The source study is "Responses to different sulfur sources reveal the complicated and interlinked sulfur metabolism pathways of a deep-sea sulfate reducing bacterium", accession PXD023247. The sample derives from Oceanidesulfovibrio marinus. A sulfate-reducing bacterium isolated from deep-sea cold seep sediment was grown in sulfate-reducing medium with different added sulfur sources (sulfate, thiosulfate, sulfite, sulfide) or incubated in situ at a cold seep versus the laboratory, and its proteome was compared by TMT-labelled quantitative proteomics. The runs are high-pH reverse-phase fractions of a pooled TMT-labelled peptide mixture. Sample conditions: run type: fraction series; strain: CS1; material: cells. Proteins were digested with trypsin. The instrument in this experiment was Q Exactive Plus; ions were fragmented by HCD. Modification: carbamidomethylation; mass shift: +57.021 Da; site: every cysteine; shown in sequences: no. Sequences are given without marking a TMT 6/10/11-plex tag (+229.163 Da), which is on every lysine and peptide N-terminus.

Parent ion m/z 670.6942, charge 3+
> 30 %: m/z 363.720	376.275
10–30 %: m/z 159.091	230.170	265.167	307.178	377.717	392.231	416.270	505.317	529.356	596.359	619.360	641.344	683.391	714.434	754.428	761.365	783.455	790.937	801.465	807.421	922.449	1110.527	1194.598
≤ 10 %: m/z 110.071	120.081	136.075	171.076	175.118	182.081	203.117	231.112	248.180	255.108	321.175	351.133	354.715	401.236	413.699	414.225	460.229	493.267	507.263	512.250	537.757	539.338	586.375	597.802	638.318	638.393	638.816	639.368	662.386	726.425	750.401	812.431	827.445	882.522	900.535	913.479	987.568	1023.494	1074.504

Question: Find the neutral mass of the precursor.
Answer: The value is 2009.061 Da, the product of (m/z − 1.00728) and 3.

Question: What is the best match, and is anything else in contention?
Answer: SVLGQSVSTDGMNEK
P(correct): 99%
Other possibilities: none found

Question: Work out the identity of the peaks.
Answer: whole tag = 230.170 | y1 = 376.275 | b2 = 416.270 | y2 = 505.317 | y7^2+ = 512.250 | b3 = 529.356 | b4 = 586.375 | y3 = 619.360 | b5 = 714.434 | y4 = 750.401 | b6-18 = 783.455 | b6 = 801.465 | y5 = 807.421 | b7-18 = 882.522 | b7 = 900.535 | y6 = 922.449 | b8 = 987.568 | y7 = 1023.494 | y8 = 1110.527

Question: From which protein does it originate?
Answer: Choloylglycine hydrolase/NAAA C-terminal domain-containing protein (DQK91_19730, A0A6P1ZCF4), residues 103 to 117 (not unique: other genes encoding it, 1).

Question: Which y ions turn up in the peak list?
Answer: y1, y2, y3, y4, y5, y6, y7 and y8.

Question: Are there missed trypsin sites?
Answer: No, none.